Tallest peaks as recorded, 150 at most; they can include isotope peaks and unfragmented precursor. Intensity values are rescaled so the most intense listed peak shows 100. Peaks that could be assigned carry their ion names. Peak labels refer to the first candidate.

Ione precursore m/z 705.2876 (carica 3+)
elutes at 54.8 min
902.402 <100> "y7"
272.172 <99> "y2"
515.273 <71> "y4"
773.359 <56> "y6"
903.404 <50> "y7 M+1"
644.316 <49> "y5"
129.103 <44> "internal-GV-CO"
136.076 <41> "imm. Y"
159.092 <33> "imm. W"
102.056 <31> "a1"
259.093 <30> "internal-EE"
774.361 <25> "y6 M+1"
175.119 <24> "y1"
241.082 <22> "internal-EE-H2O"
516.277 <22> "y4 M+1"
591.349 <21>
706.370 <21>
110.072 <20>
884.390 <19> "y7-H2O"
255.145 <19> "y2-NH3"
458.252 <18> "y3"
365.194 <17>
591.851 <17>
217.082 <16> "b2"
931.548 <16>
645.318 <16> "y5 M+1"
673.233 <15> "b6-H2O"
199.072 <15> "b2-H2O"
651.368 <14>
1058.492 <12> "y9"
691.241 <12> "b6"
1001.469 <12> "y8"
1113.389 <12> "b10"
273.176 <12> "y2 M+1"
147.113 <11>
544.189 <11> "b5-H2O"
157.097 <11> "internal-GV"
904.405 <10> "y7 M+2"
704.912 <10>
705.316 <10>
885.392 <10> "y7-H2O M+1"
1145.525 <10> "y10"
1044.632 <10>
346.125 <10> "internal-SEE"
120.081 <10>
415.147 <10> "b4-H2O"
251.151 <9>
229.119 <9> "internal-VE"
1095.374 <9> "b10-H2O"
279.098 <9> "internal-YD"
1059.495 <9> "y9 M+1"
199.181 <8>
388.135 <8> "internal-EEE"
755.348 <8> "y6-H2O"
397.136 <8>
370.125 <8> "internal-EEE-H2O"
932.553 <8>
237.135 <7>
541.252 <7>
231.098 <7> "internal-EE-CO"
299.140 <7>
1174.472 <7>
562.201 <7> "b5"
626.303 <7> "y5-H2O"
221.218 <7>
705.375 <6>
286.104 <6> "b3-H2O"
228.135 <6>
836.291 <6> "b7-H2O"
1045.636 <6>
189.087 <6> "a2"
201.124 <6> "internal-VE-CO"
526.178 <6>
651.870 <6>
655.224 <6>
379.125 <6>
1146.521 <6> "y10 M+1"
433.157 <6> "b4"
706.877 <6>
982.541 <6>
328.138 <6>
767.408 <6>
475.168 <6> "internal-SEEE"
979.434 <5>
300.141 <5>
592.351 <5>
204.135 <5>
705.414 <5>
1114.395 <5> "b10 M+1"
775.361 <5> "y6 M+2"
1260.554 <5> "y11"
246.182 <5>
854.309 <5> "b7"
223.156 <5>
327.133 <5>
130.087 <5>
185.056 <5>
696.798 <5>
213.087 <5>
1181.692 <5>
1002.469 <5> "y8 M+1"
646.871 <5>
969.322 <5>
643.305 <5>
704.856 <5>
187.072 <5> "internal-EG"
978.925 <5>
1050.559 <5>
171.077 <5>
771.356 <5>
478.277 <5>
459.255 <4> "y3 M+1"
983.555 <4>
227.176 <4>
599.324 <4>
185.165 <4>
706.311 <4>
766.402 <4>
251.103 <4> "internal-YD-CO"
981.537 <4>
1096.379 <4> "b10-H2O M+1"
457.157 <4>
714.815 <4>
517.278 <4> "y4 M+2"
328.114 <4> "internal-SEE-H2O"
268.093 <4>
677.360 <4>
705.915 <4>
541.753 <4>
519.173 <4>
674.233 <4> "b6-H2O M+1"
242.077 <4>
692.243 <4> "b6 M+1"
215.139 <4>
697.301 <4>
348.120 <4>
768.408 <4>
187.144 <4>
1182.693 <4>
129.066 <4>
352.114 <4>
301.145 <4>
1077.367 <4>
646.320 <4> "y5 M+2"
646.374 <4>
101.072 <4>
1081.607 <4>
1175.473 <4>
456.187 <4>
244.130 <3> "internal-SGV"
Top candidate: ESSEEEYDSGVEEEGWPR (confidence 0.99)
Matched intensity: 68%
Cleavages seen: 15 of 17
Protein: ATP-dependent clpX-like chaperone, mitochondrial (CLPX, O76031)
Protein's organism: Homo sapiens
Order taken from the database: E1-S2, S3-E4

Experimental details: Species of origin: Homo sapiens. Experimental condition: material: bladder tissue; method: LC-MS/MS, Q Exactive HF. Proteins were cut into peptides with trypsin. Ion dissociation was performed by HCD.